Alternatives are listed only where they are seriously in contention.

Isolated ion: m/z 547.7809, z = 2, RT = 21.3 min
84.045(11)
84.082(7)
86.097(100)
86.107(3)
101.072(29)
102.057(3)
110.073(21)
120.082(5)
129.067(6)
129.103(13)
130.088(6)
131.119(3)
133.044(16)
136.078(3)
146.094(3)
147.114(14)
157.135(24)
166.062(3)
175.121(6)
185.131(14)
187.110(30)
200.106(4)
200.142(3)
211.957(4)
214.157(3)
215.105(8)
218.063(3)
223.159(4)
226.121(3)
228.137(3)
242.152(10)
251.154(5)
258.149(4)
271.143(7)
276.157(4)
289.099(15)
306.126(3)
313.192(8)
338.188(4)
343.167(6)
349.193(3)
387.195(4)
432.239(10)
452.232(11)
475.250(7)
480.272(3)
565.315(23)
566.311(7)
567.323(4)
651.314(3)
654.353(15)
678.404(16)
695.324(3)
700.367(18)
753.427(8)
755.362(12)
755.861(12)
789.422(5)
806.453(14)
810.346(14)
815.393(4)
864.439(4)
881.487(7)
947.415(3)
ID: AGC(cam)QIINYR
Match probability: 99%
Error: +12.2 ppm | Intensity explained: 40% | From protein: Clathrin heavy chain 1 (CLTC, Q00610) | Measured neutral mass: 1093.547 Da | Peptide ends: one end was not made by the enzyme | Order not shown by the fragments: A1-G2
Fragment annotation:
84.045 immonium Q-NH3
86.097 immonium L/I
101.072 a2
129.067 b2
133.044 immonium C(cam)
136.078 immonium Y
175.121 y1
289.099 b3
338.188 y2
452.232 y3
565.315 y4
678.404 y5
806.453 y6

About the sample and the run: organism=Homo sapiens. Sample conditions: strain: HK-2; material: cells. Enzyme used for proteolysis: trypsin. Measured on Q Exactive (HCD).